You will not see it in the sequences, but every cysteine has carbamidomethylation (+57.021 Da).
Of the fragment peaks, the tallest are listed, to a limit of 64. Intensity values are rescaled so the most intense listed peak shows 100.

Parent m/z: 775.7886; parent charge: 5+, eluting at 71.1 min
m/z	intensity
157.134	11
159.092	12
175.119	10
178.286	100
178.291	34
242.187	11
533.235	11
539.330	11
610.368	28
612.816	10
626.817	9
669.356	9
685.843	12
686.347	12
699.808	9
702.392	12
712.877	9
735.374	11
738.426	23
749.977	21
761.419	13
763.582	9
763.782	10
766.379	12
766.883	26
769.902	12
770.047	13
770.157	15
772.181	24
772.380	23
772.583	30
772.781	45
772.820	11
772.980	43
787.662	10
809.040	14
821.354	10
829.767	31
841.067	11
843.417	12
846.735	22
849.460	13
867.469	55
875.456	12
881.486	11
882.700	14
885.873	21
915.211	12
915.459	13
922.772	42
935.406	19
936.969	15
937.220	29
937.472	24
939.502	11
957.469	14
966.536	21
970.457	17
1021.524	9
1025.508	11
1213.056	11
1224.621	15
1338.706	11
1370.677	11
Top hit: MSMGHEVVGHWFNEEVKENLALLDE(me)VEQAAHALK
Estimated probability: 0.60
Other possibilities: MSMGHEVVGHWFNEEVKENLALLD(me)EVEQAAHALK - 0.25
Localization is not certain.
Species: Escherichia coli
Labelled peaks (top candidate):
867.469: y8
772.781: parent-NH3^5 M+2
772.980: parent-NH3^5 M+3
922.772: b24+++
772.583: parent-NH3^5 M+1
610.368: y6
772.181: parent-H2O^5
738.426: y7
772.380: parent-NH3^5
846.735: b22+++
885.873: b15++
966.536: y9
935.406: b16++
970.457: b25+++
1224.621: y11
809.040: b21+++
849.460: y8-H2O
761.419: y14++
875.456: y23+++
159.092: imm. W
702.392: y19+++
539.330: y5
939.502: y17++
242.187: y2-H2O
533.235: b10++
1213.056: b21++
821.354: b14++
612.816: y11++
699.808: b12++
669.356: y12++

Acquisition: Species sampled: Escherichia coli. The sample: fraction: peptide SEC fraction 5. The peptides result from digestion with trypsin. Instrument: Orbitrap Fusion Lumos, HCD.